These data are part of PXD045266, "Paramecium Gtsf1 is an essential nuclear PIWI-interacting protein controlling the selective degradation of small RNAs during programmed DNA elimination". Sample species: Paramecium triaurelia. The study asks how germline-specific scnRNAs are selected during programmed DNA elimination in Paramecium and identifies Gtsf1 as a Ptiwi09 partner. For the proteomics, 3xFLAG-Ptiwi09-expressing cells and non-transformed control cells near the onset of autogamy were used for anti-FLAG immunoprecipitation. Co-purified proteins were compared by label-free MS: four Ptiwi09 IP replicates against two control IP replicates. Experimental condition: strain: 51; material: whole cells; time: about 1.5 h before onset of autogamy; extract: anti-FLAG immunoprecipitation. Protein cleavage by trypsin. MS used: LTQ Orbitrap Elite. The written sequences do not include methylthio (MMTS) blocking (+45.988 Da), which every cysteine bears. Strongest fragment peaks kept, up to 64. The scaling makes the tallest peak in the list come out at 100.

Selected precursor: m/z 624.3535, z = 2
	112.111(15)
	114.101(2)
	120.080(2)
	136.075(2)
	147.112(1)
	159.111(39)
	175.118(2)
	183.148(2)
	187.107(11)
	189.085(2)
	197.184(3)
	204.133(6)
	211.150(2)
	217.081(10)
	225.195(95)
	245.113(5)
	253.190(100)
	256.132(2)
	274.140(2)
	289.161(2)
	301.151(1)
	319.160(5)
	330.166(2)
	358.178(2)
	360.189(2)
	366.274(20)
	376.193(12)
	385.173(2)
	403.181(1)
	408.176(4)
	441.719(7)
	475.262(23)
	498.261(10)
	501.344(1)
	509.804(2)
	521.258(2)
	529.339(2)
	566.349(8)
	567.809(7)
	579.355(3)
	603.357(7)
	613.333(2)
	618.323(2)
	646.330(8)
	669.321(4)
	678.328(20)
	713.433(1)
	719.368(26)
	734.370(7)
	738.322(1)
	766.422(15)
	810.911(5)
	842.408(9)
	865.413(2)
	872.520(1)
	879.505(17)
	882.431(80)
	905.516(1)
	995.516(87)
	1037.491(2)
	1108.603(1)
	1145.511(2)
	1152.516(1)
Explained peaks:
* 112.111 = a1
* 136.075 = immonium Y
* 147.112 = y1
* 225.195 = a2
* 253.190 = b2
* 358.178 = int PM(ox)L
* 360.189 = y6(2+)
* 366.274 = b3
* 441.719 = y7(2+)
* 498.261 = y8(2+)
* 529.339 = b4
* 719.368 = y6
* 865.413 = y7-NH3
* 882.431 = y7
* 995.516 = y8
* 1108.603 = y9
Proposed peptide: (+26)-ILIYNPM(ox)LTK
ID confidence: 75%
Also possible: n/a